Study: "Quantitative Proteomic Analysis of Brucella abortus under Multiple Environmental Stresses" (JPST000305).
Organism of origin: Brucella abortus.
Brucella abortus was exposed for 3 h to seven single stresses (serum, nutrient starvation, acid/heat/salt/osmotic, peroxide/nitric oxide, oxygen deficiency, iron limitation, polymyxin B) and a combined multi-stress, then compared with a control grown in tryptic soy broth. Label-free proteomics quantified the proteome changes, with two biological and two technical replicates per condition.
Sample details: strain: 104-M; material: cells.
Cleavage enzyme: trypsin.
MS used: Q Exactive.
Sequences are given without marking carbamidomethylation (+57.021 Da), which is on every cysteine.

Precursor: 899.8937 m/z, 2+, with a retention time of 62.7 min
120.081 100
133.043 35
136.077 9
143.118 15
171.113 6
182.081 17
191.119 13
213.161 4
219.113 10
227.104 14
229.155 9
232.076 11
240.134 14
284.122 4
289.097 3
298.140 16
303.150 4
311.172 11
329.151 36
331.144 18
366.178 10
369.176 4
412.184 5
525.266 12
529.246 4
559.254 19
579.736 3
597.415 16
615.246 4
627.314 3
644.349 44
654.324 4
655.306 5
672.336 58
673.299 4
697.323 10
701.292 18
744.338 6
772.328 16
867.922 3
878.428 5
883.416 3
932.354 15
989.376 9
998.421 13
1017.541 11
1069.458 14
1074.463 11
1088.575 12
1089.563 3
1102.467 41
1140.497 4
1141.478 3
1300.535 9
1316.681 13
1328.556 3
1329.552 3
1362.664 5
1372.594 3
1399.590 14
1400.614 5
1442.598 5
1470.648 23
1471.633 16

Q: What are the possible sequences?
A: GLCAGDYDHLPEAAFY 99%

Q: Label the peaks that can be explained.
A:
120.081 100 imm. F
133.043 35 imm. C(cam)
136.077 9 imm. Y
143.118 15 a2+
171.113 6 b2+
182.081 17 y1+
191.119 13 none
213.161 4 none
219.113 10 none
227.104 14 none
229.155 9 none
232.076 11 none
240.134 14 none
284.122 4 none
289.097 3 int CAG
298.140 16 int PEA
303.150 4 a3+
311.172 11 none
329.151 36 y2+
331.144 18 b3+
366.178 10 int DHL
369.176 4 int PEAA
412.184 5 none
525.266 12 none
529.246 4 none
559.254 19 none
579.736 3 none
597.415 16 none
615.246 4 none
627.314 3 none
644.349 44 none
654.324 4 none
655.306 5 none
672.336 58 none
673.299 4 none
697.323 10 y6+
701.292 18 none
744.338 6 none
772.328 16 none
867.922 3 none
878.428 5 none
883.416 3 none
932.354 15 none
989.376 9 b9+
998.421 13 none
1017.541 11 none
1069.458 14 none
1074.463 11 none
1088.575 12 none
1089.563 3 none
1102.467 41 b10+
1140.497 4 none
1141.478 3 none
1300.535 9 none
1316.681 13 none
1328.556 3 b12+
1329.552 3 b12+ 13C
1362.664 5 none
1372.594 3 none
1399.590 14 b13+
1400.614 5 none
1442.598 5 none
1470.648 23 b14+
1471.633 16 none